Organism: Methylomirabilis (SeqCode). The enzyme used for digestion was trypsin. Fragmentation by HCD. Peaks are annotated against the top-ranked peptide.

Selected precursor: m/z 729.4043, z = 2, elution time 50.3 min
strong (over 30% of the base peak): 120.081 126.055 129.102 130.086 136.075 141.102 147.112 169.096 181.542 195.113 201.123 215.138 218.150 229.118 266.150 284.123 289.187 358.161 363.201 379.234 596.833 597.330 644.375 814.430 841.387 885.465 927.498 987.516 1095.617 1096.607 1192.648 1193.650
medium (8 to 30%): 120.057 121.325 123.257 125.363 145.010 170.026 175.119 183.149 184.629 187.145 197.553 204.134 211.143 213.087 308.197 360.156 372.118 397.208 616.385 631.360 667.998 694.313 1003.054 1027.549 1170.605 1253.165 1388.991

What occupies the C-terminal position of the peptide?
Lysine, K.

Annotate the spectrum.
147.112  y1 +K
218.150  y2 +A
289.187  y3 +A
814.430  y8
885.465  y9 +A
1095.617  y11 +PL
1192.648  y12 +P
596.833  y12(2+)
195.113  b2 +PP
266.150  b3 +A
363.201  b4 +P
644.375  b7 +PLA
927.498  b10 +PGE
129.102  y1-H2O
130.086  y1-NH3
201.123  y2-NH3
616.385  a7
284.123  internal PGE
308.197  internal PPL
379.234  internal APPL
397.208  internal PGEL
597.330  y12(2+) 13C
1193.650  y12 13C

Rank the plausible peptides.
PPAPPLAPGELEAAK
How sure: confident

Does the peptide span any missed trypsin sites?
Missed cleavages: none.